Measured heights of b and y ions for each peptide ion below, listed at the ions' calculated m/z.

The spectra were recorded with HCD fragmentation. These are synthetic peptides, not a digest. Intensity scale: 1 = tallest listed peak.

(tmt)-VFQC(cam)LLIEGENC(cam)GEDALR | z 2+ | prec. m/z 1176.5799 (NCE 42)
175.119|0.67 "y1"
288.203|0.09 "y2"
329.239|0.95 "b1"
359.240|1.00 "y3"
474.267|0.18 "y4"
476.307|0.44 "b2"
603.310|0.03 "y5"
604.366|0.40 "b3"
660.331|0.10 "y6"
764.396|0.50 "b4"
820.362|0.06 "y7"
877.480|0.33 "b5"
934.405|0.12 "y8"
990.564|0.25 "b6"
1063.447|0.01 "y9"
1103.648|0.05 "b7"
1120.469|0.17 "y10"
1249.511|0.05 "y11"
1362.595|0.06 "y12"
1475.679|0.03 "y13"
1588.764|0.02 "y14"
1748.794|0.01 "y15"

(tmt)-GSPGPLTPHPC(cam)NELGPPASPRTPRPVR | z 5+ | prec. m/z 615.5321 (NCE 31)
175.119|0.15 "y1"
287.192|0.02 "b1"
312.701|0.02 "y5²⁺"
326.870|0.02 "y8³⁺"
363.224|0.01 "y6²⁺"
371.240|0.05 "y3"
374.224|0.28 "b2"
411.911|0.09 "y11³⁺"
444.262|0.40 "y12³⁺"
463.269|0.31 "y13³⁺"
489.801|0.03 "y8²⁺"
500.963|0.05 "y14³⁺"
528.298|0.93 "b4"
533.317|0.04 "y9²⁺"
537.301|0.14 "b9²⁺"
543.978|0.02 "y15³⁺"
568.836|0.08 "y10²⁺"
581.992|0.07 "y16³⁺"
617.362|0.63 "y11²⁺"
624.394|0.02 "y5"
625.351|0.02 "b5"
635.336|0.19 "y17³⁺"
665.889|0.32 "y12²⁺"
667.686|1.00 "y18³⁺"
694.399|0.69 "y13²⁺"
713.373|0.11 "y19³⁺"
722.864|0.21 "b12²⁺"
738.435|0.24 "b6"
745.724|0.15 "y20³⁺"
750.942|0.17 "y14²⁺"
779.406|0.06 "y21³⁺"
787.385|0.64 "b13²⁺"
815.463|0.06 "y15²⁺"
817.101|0.02 "y22³⁺"
817.420|0.04 "b22³⁺"
839.482|0.50 "b7"
843.927|0.10 "b14²⁺"
849.452|0.05 "y23³⁺"
868.459|0.04 "y24³⁺"
872.438|0.45 "b15²⁺"
952.500|0.14 "y17²⁺"
1001.026|0.33 "y18²⁺"
1073.594|0.20 "b9"
1118.082|0.04 "y20²⁺"

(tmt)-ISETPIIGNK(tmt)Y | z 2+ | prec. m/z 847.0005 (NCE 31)
343.254|0.55 "b1"
430.286|0.21 "b2"
517.316|0.03 "y7²⁺"
539.339|0.17 "y2"
559.329|0.65 "b3"
567.840|0.01 "y8²⁺"
653.382|0.14 "y3"
660.377|0.87 "b4"
710.403|0.76 "y4"
756.464|0.44 "b10²⁺"
757.429|0.04 "b5"
823.488|0.48 "y5"
870.513|0.40 "b6"
936.572|0.07 "y6"
983.597|0.31 "b7"
1033.624|1.00 "y7"
1040.619|0.07 "b8"
1134.672|0.31 "y8"
1154.662|0.08 "b9"
1263.715|0.10 "y9"
1350.747|0.48 "y10"

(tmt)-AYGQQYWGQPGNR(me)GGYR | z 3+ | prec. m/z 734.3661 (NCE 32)
175.119|0.47 "y1"
301.207|0.50 "b1"
311.675|0.06 "y5²⁺"
445.733|0.30 "y8²⁺"
452.225|0.15 "y4"
464.271|0.33 "b2"
509.762|0.06 "y9²⁺"
521.292|0.20 "b3"
538.273|0.07 "y10²⁺"
631.313|0.21 "y11²⁺"
649.351|0.44 "b4"
712.845|0.19 "y12²⁺"
776.874|0.08 "y13²⁺"
777.409|1.00 "b5"
869.414|0.17 "y15²⁺"
875.437|0.17 "b13²⁺"
890.459|0.17 "y8"
940.473|0.80 "b6"
950.945|0.28 "y16²⁺"
1013.990|0.13 "b16²⁺"
1126.552|0.09 "b7"
1183.573|0.12 "b8"
1311.632|0.19 "b9"

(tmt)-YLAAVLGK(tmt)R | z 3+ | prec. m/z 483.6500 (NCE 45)
175.119|0.50 "y1"
295.203|0.03 "y3²⁺"
351.745|0.04 "y4²⁺"
393.234|0.59 "b1"
401.279|0.02 "y5²⁺"
436.798|0.03 "y6²⁺"
472.316|0.07 "y7²⁺"
506.318|0.62 "b2"
528.858|0.12 "y8²⁺"
577.355|1.00 "b3"
589.398|0.07 "y3"
648.392|0.77 "b4"
702.482|0.10 "y4"
747.460|0.18 "b5"
801.551|0.07 "y5"
860.544|0.03 "b6"
872.588|0.12 "y6"
917.566|0.02 "b7"
943.625|0.16 "y7"
1056.709|0.08 "y8"

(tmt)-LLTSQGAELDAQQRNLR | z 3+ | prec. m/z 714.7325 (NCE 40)
175.119|0.48 "y1"
279.677|0.02 "y4²⁺"
288.203|0.10 "y2"
343.254|0.48 "b1"
343.706|0.03 "y5²⁺"
402.246|0.14 "y3"
407.736|0.02 "y6²⁺"
443.254|1.00 "y7²⁺"
456.338|0.36 "b2"
500.768|0.04 "y8²⁺"
557.310|0.10 "y9²⁺"
557.386|0.30 "b3"
621.831|0.02 "y10²⁺"
644.418|0.20 "b4"
657.350|0.03 "y11²⁺"
685.860|0.05 "y12²⁺"
749.890|0.02 "y13²⁺"
772.477|0.15 "b5"
793.406|0.09 "y14²⁺"
814.464|0.02 "y6"
829.498|0.30 "b6"
843.930|0.12 "y15²⁺"
870.976|0.03 "b14²⁺"
885.501|0.18 "y7"
927.997|0.04 "b15²⁺"
1000.528|0.03 "y8"
1029.578|0.17 "b8"
1113.612|0.03 "y9"
1142.662|0.02 "b9"
1242.655|0.01 "y10"
1257.689|0.08 "b10"
1328.726|0.03 "b11"
1370.714|0.02 "y12"

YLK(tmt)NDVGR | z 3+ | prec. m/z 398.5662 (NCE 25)
175.119|0.08 "y1"
232.140|0.10 "y2"
277.155|0.09 "b2"
317.710|0.06 "b3²⁺"
331.209|0.25 "y3"
432.245|0.02 "b5²⁺"
446.236|0.09 "y4"
459.272|1.00 "y6²⁺"
515.814|0.24 "y7²⁺"
560.279|0.21 "y5"
634.413|0.03 "b3"

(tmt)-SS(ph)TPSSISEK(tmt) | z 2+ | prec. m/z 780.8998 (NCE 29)
317.202|0.38 "b1"
376.276|0.56 "y1"
484.201|0.35 "b2"
488.779|0.02 "y7²⁺"
505.318|0.11 "y2"
585.248|0.21 "b3"
592.350|0.43 "y3"
705.434|0.13 "y4"
769.333|0.02 "b5"
792.466|0.14 "y5"
879.498|0.05 "y6"
969.449|0.03 "b7"
976.551|1.00 "y7"
1077.599|0.56 "y8"
1185.524|0.06 "b9"
1244.597|0.04 "y9"

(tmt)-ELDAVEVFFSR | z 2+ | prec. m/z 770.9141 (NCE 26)
175.119|0.14 "y1"
262.151|0.03 "y2"
359.213|0.24 "b1"
409.219|0.05 "y3"
472.297|0.13 "b2"
556.288|0.06 "y4"
587.324|1.00 "b3"
655.356|0.33 "y5"
658.361|0.10 "b4"
757.429|0.14 "b5"
784.399|0.11 "y6"
883.467|0.08 "y7"
886.472|0.40 "b6"
954.504|0.90 "y8"
985.540|0.22 "b7"
1069.531|0.18 "y9"
1132.609|0.16 "b8"
1182.615|0.22 "y10"
1279.677|0.07 "b9"
1366.709|0.09 "b10"

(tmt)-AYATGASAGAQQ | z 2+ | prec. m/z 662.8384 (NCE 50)
147.076|0.35 "y1"
275.135|0.01 "y2"
301.207|1.00 "b1"
464.271|0.97 "b2"
535.308|0.69 "b3"
636.355|0.50 "b4"
693.377|0.79 "b5"
764.414|0.31 "b6"
851.446|0.15 "b7"
922.483|0.02 "b8"
979.505|0.02 "b9"